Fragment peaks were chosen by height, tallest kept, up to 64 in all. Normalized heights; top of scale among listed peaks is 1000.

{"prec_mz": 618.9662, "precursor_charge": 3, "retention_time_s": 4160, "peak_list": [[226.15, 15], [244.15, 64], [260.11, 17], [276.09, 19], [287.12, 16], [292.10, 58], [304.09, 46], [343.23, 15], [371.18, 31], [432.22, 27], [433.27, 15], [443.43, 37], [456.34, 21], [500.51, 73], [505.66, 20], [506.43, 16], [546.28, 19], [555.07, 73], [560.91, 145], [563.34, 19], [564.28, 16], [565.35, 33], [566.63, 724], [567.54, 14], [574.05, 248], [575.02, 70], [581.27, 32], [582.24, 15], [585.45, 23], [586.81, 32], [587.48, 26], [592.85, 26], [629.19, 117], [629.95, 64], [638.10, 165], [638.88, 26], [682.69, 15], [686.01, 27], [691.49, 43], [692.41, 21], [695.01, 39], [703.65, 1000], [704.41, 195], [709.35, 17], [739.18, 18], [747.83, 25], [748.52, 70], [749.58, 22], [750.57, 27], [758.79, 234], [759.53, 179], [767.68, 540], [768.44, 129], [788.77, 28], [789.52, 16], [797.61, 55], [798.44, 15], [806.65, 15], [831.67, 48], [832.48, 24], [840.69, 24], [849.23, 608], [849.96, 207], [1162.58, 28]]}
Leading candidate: GTYQMQFNHYEIVPK
Conf.: firm, 99%
Modified residues: none
Formula: C85H123N21O24S
Mass error: -0.2 ppm
Share of listed intensity explained: 67%
Bonds covered: 11 of 14
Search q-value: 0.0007
Stretches of unproven order: G1-T2, I12-V13, P14-K15
Marked peaks: 244.15 y2 | 304.09 b3-H2O | 432.22 b4-H2O | 443.43 y7²⁺ | 456.34 y4 | 500.51 y8²⁺ | 566.63 y13³⁺ | 574.05 y9²⁺ | 581.27 b5 | 582.24 b5 M+1 | 585.45 y5 | 629.19 y10-H2O²⁺ or y10-NH3²⁺ | 638.10 y10²⁺ | 703.65 y11²⁺ | 748.52 y6 | 749.58 y6 M+1 | 758.79 y12-H2O²⁺ or y12-NH3²⁺ | 767.68 y12²⁺ | 849.23 y13²⁺

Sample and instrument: Species listed for the study: Mesomycoplasma hyopneumoniae 232 and Mycoplasma feriruminatoris. Protease used: trypsin. Fragmentation by CID; spectra measured on LTQ Orbitrap Velos. Fragment masses are of low resolution, good to about 0.5 m/z.